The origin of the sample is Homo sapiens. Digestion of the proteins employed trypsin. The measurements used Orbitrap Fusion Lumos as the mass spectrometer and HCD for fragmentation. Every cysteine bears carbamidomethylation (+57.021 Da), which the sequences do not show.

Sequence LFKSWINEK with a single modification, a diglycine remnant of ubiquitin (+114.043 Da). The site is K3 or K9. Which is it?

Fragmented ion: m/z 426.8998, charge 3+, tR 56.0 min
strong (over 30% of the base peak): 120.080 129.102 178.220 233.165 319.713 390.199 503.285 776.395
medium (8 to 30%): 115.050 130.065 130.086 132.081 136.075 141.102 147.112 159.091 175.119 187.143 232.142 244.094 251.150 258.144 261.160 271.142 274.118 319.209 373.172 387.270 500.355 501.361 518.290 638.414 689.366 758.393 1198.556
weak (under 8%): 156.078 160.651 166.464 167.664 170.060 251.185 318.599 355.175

The answer is K3, corresponding to LFK[+114.0429]SWINEK. y1 at 147.112, y4 at 503.285 and b5 at 776.395 can be explained by K3 but not by K9.

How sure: high, 99%
Interpreted peaks: 147.112 is y1 | 390.199 is y3 | 503.285 is y4 | 689.366 is y5 | 261.160 is b2 | 776.395 is b5 | 129.102 is y1-18 | 130.086 is y1-17 | 258.144 is y2-18 | 373.172 is y3-17 | 758.393 is b5-18 | 233.165 is a2 | 244.094 is int(NE) | 274.118 is int(SW) | 120.080 is imm F | 159.091 is imm W